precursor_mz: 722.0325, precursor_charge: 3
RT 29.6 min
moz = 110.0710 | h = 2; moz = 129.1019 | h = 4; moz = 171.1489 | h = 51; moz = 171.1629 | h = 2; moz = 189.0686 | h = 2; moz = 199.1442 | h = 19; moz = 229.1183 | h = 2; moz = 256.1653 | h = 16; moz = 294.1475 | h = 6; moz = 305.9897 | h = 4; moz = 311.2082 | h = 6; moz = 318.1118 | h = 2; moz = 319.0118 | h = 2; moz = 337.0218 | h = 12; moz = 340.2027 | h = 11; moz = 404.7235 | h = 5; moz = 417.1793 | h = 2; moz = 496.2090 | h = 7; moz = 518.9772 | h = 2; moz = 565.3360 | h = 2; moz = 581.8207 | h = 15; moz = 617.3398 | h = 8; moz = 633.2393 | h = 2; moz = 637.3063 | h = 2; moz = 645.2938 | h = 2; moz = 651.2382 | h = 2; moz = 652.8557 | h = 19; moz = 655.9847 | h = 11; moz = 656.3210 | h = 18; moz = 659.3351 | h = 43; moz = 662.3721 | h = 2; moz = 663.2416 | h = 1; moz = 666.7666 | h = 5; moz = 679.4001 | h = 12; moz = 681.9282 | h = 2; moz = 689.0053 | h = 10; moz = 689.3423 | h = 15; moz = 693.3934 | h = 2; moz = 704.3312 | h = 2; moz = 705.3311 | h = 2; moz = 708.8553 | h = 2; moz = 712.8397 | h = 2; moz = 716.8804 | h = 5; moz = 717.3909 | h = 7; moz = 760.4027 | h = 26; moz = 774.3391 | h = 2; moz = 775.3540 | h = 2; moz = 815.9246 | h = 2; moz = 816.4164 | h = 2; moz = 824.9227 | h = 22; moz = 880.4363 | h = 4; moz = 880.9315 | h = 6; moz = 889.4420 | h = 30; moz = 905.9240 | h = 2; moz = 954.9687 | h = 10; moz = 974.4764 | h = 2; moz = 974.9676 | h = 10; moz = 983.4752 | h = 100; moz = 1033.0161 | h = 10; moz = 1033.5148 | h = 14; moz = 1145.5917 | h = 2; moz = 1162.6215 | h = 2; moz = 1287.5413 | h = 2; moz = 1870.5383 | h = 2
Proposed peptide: VVGMEESQAAPKEEPGPRPR 0.99
Mods: none
Calculated monoisotopic mass: 2163.0743 Da
Precursor mass error: +0.7 ppm
Bonds covered: 12 of 19
Source protein: Protein phosphatase Slingshot homolog 3 (SSH3, Q8TE77)
Protein positions: 512-531
Taxon: Homo sapiens
Residues the ladder does not order: P11-E13, P15-R20
Annotated peaks:
y6 679.4001
y6^2 340.2027
y7^2 404.7235
y10 1162.6215
y10^2 581.8207
y11^2 617.3398
y12^2 652.8557
y13^2 716.8804
y14^2 760.4027
y15^2 824.9227
y16^2 889.4420
y17^2 954.9687
y18^2 983.4752
y18^3 655.9847
y19^2 1033.0161
y19^3 689.0053
b2 199.1442
b3 256.1653
b6 645.2938
y6-NH3 662.3721
y10-NH3 1145.5917
y15-H2O^2 815.9246
y15-NH3^2 816.4164
y16-H2O^2 880.4363
y16-NH3^2 880.9315
y18-H2O^2 974.4764
y18-NH3^2 974.9676
a2 171.1489
internal GM 189.0686
internal GME 318.1118
internal VGME 417.1793
y18^3 isotope 656.3210
y19^3 isotope 689.3423
y19^2 isotope 1033.5148

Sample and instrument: The sample material stems from Homo sapiens. Protease used: trypsin. Ions fragmented via HCD.